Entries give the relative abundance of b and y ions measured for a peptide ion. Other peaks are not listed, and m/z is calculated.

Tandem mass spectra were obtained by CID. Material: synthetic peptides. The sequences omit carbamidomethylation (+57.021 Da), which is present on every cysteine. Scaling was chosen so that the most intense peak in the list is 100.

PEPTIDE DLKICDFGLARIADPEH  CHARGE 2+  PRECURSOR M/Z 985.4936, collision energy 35
mz 1588.815 ab 100 label b14 / mz 927.980 ab 43 label y16^2 / mz 382.172 ab 40 label y3 / mz 1225.632 ab 33 label y11 / mz 908.458 ab 31 label y8 / mz 745.355 ab 26 label b6 / mz 1473.788 ab 18 label b13 / mz 794.911 ab 12 label b14^2 / mz 949.445 ab 12 label b8 / mz 1500.690 ab 11 label y13
mz 807.391 ab 9 label y14^2 / mz 871.438 ab 9 label y15^2 / mz 837.421 ab 7 label y7 / mz 1078.564 ab 6 label y10 / mz 1289.667 ab 6 label b11 / mz 1814.911 ab 6 label b16 / mz 470.297 ab 5 label b4 / mz 630.328 ab 5 label b5 / mz 892.423 ab 5 label b7 / mz 1340.659 ab 5 label y12
mz 497.199 ab 4 label y4 / mz 681.320 ab 4 label y6 / mz 737.398 ab 4 label b13^2 / mz 1021.543 ab 4 label y9 / mz 1402.751 ab 4 label b12 / mz 1613.774 ab 4 label y14 / mz 750.849 ab 3 label y13^2 / mz 1062.529 ab 3 label b9 / mz 1133.566 ab 3 label b10 / mz 568.236 ab 2 label y5
mz 701.879 ab 2 label b12^2 / mz 843.438 ab 2 label b15^2 / mz 613.320 ab 1 label y11^2

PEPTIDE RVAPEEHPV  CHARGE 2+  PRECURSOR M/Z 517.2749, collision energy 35
mz 819.411 ab 100 label b7 / mz 215.139 ab 58 label y2 / mz 410.209 ab 54 label b7^2 / mz 553.309 ab 33 label b5 / mz 458.735 ab 25 label b8^2 / mz 682.352 ab 24 label b6 / mz 481.241 ab 20 label y4 / mz 352.198 ab 4 label y3 / mz 327.214 ab 3 label b3 / mz 424.267 ab 2 label b4
mz 707.336 ab 2 label y6 / mz 877.441 ab 2 label y8 / mz 256.177 ab 1 label b2

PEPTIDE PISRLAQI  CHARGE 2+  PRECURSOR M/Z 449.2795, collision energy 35
mz 383.732 ab 100 label b7^2 / mz 687.415 ab 61 label y6 / mz 638.398 ab 25 label b6 / mz 766.457 ab 18 label b7 / mz 211.144 ab 14 label b2 / mz 567.361 ab 7 label b5 / mz 800.499 ab 7 label y7 / mz 260.160 ab 6 label y2 / mz 319.703 ab 3 label b6^2 / mz 454.277 ab 3 label b4
mz 132.102 ab 2 label y1 / mz 331.198 ab 2 label y3 / mz 600.383 ab 2 label y5 / mz 298.176 ab 1 label b3